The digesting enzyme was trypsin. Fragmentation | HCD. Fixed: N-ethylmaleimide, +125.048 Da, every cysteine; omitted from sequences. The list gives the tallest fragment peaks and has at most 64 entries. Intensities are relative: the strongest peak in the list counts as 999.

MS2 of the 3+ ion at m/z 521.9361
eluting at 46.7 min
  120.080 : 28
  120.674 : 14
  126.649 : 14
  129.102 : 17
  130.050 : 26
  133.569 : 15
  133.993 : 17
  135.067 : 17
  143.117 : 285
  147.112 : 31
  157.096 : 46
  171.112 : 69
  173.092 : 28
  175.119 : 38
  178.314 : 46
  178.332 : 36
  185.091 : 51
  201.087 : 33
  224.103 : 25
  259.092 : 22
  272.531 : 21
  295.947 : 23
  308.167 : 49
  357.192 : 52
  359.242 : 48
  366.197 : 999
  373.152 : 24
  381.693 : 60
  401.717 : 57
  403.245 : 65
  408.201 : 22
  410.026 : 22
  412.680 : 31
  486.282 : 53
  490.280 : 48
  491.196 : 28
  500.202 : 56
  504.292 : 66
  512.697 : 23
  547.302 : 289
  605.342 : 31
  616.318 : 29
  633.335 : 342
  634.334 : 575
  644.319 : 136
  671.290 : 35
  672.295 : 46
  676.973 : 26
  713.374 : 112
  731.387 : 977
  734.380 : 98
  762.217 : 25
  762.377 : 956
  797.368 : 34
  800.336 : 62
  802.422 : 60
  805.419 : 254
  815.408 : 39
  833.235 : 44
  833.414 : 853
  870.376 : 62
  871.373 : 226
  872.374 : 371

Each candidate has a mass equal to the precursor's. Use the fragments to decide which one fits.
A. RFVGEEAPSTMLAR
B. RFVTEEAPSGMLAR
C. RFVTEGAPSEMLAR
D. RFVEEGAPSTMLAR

Option B.

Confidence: 99%
Annotated peaks:
120.08 → immonium F
157.10 → int(PS-CO)
173.09 → int(EA-CO)
175.12 → y1
185.09 → int(PS)
201.09 → int(EA)
259.09 → int(EE)
308.17 → b5-H2O^2
357.19 → y7-H2O^2
359.24 → y3
366.20 → y7^2
373.15 → int(PSGM)
381.69 → b6^2
401.72 → y8^2
403.25 → b3
408.20 → b7-H2O^2
486.28 → b4-H2O
490.28 → y4
504.29 → b4
547.30 → y5
605.34 → a5
633.34 → b5
634.33 → y6
713.37 → y7-H2O
731.39 → y7
734.38 → a6
762.38 → b6
802.42 → y8
805.42 → a7
815.41 → b7-H2O
833.41 → b7